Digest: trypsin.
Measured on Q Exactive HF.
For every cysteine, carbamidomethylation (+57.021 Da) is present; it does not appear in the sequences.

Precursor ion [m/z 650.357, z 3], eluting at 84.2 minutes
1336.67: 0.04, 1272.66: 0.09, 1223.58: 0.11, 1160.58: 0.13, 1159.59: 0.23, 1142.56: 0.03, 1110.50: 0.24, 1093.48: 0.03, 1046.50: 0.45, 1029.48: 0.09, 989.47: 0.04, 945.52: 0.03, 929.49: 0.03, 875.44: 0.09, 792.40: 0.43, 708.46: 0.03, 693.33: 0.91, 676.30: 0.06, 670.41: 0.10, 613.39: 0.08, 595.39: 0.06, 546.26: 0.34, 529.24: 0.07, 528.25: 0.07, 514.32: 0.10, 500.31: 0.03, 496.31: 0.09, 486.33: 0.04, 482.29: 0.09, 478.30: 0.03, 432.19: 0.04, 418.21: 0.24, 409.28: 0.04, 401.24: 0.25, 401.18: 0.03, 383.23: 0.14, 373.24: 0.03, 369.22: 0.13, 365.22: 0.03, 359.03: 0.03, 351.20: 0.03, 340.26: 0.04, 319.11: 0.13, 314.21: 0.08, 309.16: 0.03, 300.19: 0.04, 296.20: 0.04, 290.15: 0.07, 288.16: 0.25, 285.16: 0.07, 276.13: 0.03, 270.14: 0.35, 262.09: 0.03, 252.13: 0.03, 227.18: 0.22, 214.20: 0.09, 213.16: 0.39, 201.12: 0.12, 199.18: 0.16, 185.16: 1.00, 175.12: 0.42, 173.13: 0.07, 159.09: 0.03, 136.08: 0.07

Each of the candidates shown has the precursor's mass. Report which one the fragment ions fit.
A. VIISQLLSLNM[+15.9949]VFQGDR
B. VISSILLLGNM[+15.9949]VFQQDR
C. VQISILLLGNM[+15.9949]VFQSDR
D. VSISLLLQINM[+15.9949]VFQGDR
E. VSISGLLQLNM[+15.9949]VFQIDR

Candidate B, VISSILLLGNM[+15.9949]VFQQDR.

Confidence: firm
Ion assignments: 173.13 is int. IS-CO, 175.12 is y1, 185.16 is a2, 199.18 is int. IL-CO, 201.12 is int. IS, 213.16 is b2, 227.18 is int. IL, 262.09 is int. NM[+15.9949], 270.14 is int. ISS-H2O, 276.13 is int. FQ, 285.16 is int. LGN, 288.16 is int. ISS, 290.15 is y2, 296.20 is int. SIL-H2O, 300.19 is b3, 314.21 is int. SIL, 319.11 is int. GNM[+15.9949], 340.26 is int. ILL, 369.22 is b4-H2O, 401.24 is int. ISSI, 418.21 is y3, 432.19 is int. LGNM[+15.9949], 482.29 is b5-H2O, 500.31 is b5, 528.25 is y4-H2O, 529.24 is y4-NH3, 546.26 is y4, 595.39 is b6-H2O, 613.39 is b6, 676.30 is y5-NH3, 693.33 is y5, 708.46 is b7-H2O, 792.40 is y6, 875.44 is y7-CH4SO, 1046.50 is y9-CH4SO, 1093.48 is y9-NH3, 1110.50 is y9, 1159.59 is y10-CH4SO, 1223.58 is y10, 1272.66 is y11-CH4SO, 1336.67 is y11